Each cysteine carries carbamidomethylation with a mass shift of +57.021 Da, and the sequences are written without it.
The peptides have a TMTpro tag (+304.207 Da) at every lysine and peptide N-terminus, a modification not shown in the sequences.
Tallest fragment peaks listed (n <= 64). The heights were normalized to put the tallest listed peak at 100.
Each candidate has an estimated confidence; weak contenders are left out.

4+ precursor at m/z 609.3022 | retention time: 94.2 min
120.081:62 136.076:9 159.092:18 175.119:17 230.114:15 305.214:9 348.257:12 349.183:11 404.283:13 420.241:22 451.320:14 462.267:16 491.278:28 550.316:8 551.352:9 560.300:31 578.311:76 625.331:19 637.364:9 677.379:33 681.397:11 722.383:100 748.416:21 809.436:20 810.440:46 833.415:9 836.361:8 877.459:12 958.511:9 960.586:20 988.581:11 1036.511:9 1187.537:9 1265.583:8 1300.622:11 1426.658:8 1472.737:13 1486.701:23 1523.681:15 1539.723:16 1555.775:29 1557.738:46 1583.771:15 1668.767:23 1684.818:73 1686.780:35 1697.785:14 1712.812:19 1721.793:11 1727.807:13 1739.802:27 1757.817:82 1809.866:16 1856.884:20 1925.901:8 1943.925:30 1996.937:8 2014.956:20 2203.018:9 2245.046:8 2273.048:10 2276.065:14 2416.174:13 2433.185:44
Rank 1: unassigned
Neutral mass: 2433.180 Da

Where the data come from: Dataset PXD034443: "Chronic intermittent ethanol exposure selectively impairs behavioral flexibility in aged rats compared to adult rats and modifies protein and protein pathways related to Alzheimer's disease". This one is from Rattus norvegicus. Experimental condition: material: hippocampus; time: aged (70 weeks old at start); tmt mix: ethanol gavage and water gavage rats; fraction: 24. Proteolysis was carried out with trypsin. Source instrument: Q Exactive HF.